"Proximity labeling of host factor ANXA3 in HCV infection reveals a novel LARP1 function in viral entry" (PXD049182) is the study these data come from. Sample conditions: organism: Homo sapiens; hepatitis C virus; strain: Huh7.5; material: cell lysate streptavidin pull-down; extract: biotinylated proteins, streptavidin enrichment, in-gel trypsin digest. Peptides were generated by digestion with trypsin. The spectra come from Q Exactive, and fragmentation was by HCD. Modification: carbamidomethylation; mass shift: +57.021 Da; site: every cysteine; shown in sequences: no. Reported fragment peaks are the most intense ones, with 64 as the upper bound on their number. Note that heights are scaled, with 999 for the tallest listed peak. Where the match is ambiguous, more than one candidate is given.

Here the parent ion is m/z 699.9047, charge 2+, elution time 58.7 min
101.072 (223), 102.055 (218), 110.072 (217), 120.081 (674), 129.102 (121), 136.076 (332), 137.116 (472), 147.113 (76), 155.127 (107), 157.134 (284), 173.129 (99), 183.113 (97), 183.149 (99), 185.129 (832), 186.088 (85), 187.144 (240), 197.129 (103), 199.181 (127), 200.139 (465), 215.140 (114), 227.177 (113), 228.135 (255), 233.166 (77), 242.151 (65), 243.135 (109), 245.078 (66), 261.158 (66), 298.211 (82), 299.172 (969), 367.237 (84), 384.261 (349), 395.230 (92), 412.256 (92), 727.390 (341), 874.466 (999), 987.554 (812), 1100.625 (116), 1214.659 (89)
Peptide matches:
- LANILFTQELAR(+10) [confident, 99%]
PTMs: a heavy SILAC label on R12
Formula: C57[13C]6H105N13[15N]4O18
Calculated monoisotopic mass: 1397.7906 Da
Share of listed intensity explained: 77%
Bonds covered: 6 of 11
Ion assignments: 101.07 imm. Q, 102.06 imm. E, 120.08 imm. F, 157.13 a2, 185.13 b2, 186.09 internal AN, 199.18 internal IL-28, 200.14 internal NI-28, 215.14 internal EL-28, 227.18 internal IL, 228.14 internal NI, 233.17 internal LF-28, 243.14 internal EL, 261.16 internal LF, 299.17 b3, 384.26 a4, 395.23 b4-17, 412.26 b4, 727.39 y6, 874.47 y7, 987.55 y8, 1100.63 y9, 1214.66 b11